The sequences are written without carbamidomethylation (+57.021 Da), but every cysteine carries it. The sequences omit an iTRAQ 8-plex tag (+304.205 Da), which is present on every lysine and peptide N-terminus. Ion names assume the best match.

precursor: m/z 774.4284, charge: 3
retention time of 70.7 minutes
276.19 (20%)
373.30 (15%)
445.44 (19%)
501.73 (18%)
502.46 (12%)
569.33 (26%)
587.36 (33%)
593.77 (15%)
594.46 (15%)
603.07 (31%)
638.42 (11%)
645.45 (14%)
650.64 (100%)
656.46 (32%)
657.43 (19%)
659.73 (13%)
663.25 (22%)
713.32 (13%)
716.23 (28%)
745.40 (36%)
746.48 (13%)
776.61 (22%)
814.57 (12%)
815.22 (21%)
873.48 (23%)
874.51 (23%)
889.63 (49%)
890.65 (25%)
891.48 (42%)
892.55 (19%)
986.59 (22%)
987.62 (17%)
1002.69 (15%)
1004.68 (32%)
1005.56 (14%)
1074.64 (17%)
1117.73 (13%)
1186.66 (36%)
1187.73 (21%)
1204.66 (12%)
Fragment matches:
ion	m/z
b10-18(2+)	650.64
b6	889.63
y7	891.48
y6-18	745.40
y8	1004.68
y10(2+) or b9(2+)	603.07
b11(2+)	716.23
b6 isotope	890.65
y7-18	873.48
y8-18	986.59
b5	776.61
y2	276.19
y7 isotope	892.55
y8-18 isotope	987.62
b7	1002.69
y8 isotope	1005.56
b4-18	645.45
b8 or y9	1117.73
y6-18 isotope	746.48
b10(2+)	659.73
y10 or b9	1204.66
Potential peptides: {"SVATLILDSLLQCP[+15.9949]VDTR": "more likely than not"}

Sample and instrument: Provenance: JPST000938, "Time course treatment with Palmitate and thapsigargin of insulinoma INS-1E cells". The sample comes from Rattus rattus. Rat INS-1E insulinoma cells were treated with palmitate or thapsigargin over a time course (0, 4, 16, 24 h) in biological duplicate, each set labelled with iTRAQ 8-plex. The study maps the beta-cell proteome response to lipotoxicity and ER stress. Conditions of this sample: material: INS-1E insulinoma cells; strain: INS-1E. Peptides were produced with trypsin as the protease. Acquisition details: instrument LTQ Orbitrap Velos, fragmentation CID. Fragments were measured at unit resolution, so match them within 0.5 m/z.